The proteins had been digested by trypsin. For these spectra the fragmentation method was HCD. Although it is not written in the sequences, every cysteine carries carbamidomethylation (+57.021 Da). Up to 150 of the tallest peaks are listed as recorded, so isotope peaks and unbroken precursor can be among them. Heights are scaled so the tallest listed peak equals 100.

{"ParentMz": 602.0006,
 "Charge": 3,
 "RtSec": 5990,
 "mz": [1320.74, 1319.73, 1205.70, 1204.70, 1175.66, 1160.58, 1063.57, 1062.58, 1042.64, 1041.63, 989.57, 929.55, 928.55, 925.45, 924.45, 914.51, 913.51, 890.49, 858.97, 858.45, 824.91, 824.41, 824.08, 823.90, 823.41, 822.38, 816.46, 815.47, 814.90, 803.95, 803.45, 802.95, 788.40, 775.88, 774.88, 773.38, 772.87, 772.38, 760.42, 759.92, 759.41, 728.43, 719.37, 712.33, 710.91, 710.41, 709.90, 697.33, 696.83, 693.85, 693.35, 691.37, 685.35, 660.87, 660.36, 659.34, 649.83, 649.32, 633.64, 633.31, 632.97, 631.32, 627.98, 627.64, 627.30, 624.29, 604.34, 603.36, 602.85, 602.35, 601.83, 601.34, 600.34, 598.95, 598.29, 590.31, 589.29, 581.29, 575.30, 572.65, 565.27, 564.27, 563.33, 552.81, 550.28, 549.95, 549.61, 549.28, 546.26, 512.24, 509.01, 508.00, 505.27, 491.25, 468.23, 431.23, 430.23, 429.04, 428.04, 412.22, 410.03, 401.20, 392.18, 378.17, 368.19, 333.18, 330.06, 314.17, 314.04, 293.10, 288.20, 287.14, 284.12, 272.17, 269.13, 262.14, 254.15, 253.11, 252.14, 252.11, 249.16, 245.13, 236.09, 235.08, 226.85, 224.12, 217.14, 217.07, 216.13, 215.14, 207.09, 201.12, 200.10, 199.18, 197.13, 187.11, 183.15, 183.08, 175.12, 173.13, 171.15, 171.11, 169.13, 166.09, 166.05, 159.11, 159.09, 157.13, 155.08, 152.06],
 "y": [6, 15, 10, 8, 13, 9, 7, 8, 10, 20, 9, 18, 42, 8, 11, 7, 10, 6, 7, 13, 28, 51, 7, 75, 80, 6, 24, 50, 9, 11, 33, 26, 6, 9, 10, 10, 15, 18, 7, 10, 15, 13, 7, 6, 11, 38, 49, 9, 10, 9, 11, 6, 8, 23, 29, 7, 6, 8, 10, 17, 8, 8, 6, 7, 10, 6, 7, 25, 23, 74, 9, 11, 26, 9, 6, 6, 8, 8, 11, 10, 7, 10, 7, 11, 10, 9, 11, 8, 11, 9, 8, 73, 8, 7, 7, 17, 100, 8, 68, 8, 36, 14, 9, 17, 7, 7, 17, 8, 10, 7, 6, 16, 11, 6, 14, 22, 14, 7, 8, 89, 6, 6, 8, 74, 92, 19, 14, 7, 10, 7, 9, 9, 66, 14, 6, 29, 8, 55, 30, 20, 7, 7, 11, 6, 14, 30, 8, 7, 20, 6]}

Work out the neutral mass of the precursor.
It is 1802.980 Da, since (m/z − 1.00728) × 3 gives that value.

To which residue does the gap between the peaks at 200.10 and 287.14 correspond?
For a gap of 87.04, the match is serine (S), with residue mass 87.03.

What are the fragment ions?
262.14 (y2), 333.18 (y3), 430.23 (y4), 600.34 (y6), 728.43 (y7), 815.47 (y8), 928.55 (y9), 1041.63 (y10), 1204.70 (y11), 1319.73 (y12), 660.36 (y12++), 709.90 (y13++), 802.95 (y15++), 200.10 (b2), 287.14 (b3), 412.22 (y4-H2O), 183.08 (b2-NH3), 269.13 (b3-H2O), 368.19 (b4-H2O), 858.45 (b8-H2O), 284.12 (int(PAD)), 314.17 (int(VVD)), 378.17 (int(VDY)), 392.18 (int(DYL)), 401.20 (int(SVVD)), 505.27 (int(DYLI)), 431.23 (y4 M+1), 660.87 (y12++ M+1), 710.41 (y13++ M+1), 710.91 (y13++ M+2), 803.45 (y15++ M+1), 803.95 (y15++ M+2), 929.55 (y9 M+1), 1205.70 (y11 M+1), 1320.74 (y12 M+1)

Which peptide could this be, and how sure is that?
AQSVVDYLISKGIPADK [near certain, 99%]

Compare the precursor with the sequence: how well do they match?
By calculation the m/z is 601.9999, which means an error of +1.2 ppm.

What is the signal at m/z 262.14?
mz=262.14; ion=y2; description=the last 2 residues (DK), charge 1+

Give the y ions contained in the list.
y2, y3, y4, y6, y7, y8, y9, y10, y11, y12, y13 and y15.

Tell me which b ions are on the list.
b2 and b3.